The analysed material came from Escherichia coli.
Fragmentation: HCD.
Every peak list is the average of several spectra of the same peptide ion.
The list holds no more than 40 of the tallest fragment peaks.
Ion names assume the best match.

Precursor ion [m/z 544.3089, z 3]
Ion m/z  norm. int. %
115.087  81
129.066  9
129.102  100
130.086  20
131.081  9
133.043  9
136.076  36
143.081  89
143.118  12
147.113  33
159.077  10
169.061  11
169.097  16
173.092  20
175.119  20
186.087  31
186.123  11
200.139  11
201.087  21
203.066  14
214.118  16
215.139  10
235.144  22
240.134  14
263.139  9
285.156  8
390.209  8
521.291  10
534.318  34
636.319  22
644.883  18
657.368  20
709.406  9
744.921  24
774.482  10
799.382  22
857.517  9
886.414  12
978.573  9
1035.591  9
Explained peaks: 147.113: y1 | 774.482: y7 | 644.883: y12(2+) | 709.406: y13(2+) | 744.921: y14(2+) | 143.081: b2 | 214.118: b3 | 129.102: y1-18 | 130.086: y1-17 | 115.087: a2 | 186.123: a3
ID: AAAESSIQVKNKGSIK 90%
Mods: none | Calculated mass: 1629.9050 Da | Share of listed intensity explained: 48% | Cleavages seen: 5 of 15 | Species: Escherichia coli | Order not shown by the fragments: S5-V9, K10-I15